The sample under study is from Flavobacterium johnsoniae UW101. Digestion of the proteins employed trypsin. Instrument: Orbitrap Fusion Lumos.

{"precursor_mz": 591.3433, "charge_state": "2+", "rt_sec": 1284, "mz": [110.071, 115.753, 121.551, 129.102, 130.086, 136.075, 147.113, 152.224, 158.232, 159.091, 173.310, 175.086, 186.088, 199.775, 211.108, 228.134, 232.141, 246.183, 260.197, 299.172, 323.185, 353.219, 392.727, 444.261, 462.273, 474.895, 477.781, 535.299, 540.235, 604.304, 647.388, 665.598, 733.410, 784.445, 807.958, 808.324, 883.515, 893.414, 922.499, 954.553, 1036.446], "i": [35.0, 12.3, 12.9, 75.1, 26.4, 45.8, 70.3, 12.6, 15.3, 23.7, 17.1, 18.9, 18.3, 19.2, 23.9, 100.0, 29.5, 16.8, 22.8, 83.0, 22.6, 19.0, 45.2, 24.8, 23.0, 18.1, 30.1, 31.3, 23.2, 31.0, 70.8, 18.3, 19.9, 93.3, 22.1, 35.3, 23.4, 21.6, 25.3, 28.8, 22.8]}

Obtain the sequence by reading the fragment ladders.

With m/z 591.3433 and charge 2+, the precursor has a neutral mass of 1180.672 Da.

The y ions, taken from the C-terminus, build up from water plus a proton (19.018):
y1 147.113: +128.095 = K
y2 260.197: +113.084 = L/I
y 462.273: +202.076 = a gap consistent with A + M, or D + S, or T + T
y 647.388: +185.115 = a gap consistent with G + K
y 784.445: +137.057 = H
y 883.515: +99.070 = V
y 954.553: +71.038 = A
Gap from the last y ion to MH+: 227.13 = a gap consistent with A + R, or L/I + N, or Q + V

b series (read from the N-terminus; start 1.007, a proton):
b2 228.134: +227.127 = a gap consistent with A + R, or L/I + N, or Q + V
b3 299.172: +71.038 = A
b5 535.299: +236.127 = a gap consistent with H + V
b 922.499: +387.200 = a gap (residues unknown)
Remaining mass between the last b ion and MH+ - H2O: 241.17 = a gap consistent with K + L/I

What the steps support is <227.127>AVH<185.115><202.076>LK; they leave the rest open. L is written for L/I.

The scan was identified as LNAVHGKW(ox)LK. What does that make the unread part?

227.127 Da is LN, whose residues add up to 227.127.
185.115 Da is GK, whose residues add up to 185.116.
202.076 Da is W(ox), whose residues add up to 202.074.
The peptide's calculated mass is 1180.672 Da.

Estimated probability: 90%
What each peak is: 110.071 -> imm H | 129.102 -> y1-H2O | 130.086 -> y1-NH3 | 147.113 -> y1 | 159.091 -> imm W | 186.088 -> int(NA) | 211.108 -> b2-NH3 | 228.134 -> b2 | 260.197 -> y2 | 299.172 -> b3 | 323.185 -> int(HGK) | 392.727 -> y6(2+) | 444.261 -> y3-H2O | 462.273 -> y3 | 477.781 -> y8(2+) | 535.299 -> b5 | 647.388 -> y5 | 784.445 -> y6 | 883.515 -> y7 | 922.499 -> b8 | 954.553 -> y8